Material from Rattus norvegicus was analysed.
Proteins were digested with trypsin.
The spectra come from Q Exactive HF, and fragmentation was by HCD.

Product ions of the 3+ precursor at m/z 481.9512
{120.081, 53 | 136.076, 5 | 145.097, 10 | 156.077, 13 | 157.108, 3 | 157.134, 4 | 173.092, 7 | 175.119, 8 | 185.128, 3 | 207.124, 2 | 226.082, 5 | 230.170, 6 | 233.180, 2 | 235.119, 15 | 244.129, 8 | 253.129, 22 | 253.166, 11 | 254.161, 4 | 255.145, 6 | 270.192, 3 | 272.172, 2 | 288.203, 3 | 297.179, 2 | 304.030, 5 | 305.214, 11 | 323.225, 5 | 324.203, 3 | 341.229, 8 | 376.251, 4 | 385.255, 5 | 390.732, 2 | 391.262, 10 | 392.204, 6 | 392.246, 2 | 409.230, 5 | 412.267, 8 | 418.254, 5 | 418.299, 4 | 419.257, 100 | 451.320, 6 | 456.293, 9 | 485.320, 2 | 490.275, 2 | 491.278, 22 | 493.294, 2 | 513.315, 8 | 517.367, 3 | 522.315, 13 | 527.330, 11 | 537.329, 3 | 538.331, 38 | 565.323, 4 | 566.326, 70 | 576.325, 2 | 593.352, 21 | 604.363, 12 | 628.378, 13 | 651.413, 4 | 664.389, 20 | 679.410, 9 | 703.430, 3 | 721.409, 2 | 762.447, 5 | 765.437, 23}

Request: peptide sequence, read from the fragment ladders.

The precursor appears at m/z 481.9512 with charge 3+; its neutral mass is 1442.832 Da.

y-ion series, C-terminus onward, starting at 19.018 (water plus a proton):
y1 156.077: +137.059 = H
y2 253.129: +97.052 = P
y3 409.230: +156.101 = R
y4 522.315: +113.085 = L/I
y5 593.352: +71.037 = A
y6 664.389: +71.037 = A
y7 765.437: +101.048 = T
From the last y ion to the whole peptide (MH+): 678.40 = a gap, not read here

b series | from N-terminus | start H+ (1.007):
b1 419.257: +418.250 = N with the terminal +304.21
b2 566.326: +147.069 = F
b3 679.410: +113.084 = L/I

The peptide in the match is [+304.2071]-NFLTAAIRPH, at 1442.832 Da by calculation. The ladders do not distinguish L from I.

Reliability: 99%
Interpreted peaks:
immonium F	120.081
int. TA-CO	145.097
y1	156.077
int. AI-CO	157.134
int. TA	173.092
int. AI	185.128
y2-H2O	235.119
int. TAA	244.129
y2	253.129
int. RP	254.161
int. IR	270.192
y5++	297.179
tag ion	305.214
int. AIR	341.229
a1	391.262
y3-NH3	392.204
y3	409.230
int. AAIR	412.267
b1	419.257
y4	522.315
a2	538.331
b2	566.326
y5-NH3	576.325
y5	593.352
a3	651.413
y6	664.389
b3	679.410
b4-H2O	762.447
y7	765.437